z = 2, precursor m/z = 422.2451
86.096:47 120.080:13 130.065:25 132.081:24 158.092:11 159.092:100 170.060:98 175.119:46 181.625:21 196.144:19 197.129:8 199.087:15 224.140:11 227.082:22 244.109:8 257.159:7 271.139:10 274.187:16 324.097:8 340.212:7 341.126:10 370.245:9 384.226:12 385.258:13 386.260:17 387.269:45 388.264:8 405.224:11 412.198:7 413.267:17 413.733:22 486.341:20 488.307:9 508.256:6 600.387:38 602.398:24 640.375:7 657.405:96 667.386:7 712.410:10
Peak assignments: 86.10 is Imm-L/I | 158.09 is y1-NH3 | 159.09 is Imm-W | 175.12 is y1 | 244.11 is b2 | 257.16 is y2-NH3 | 271.14 is internal-GNV | 274.19 is y2 | 341.13 is b3-NH3 | 370.25 is y3-NH3 | 384.23 is internal-GNVL | 387.27 is y3 | 413.73 is prec-NH3^2+ | 486.34 is y4 | 600.39 is y5 | 640.38 is y6-NH3 | 657.41 is y6
Peptide call: WGNVLVR
Posterior probability: 0.99
Mods: none; Chemical formula: C39H62N12O9; Precursor mass error: -0.7 ppm; Matched intensity: 56%; Precursor neutral mass: 842.476 Da; Residues whose order the peaks leave open: none

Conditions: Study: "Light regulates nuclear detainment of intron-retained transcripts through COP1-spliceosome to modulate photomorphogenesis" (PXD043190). Sample from Arabidopsis thaliana. Recorded for this sample: genotype: DCS3 overexpression (HA tag); treatment: immunoprecipitation bait DCS3 (HA tag). Proteolysis: trypsin. Spectra were recorded on Orbitrap Fusion using HCD fragmentation.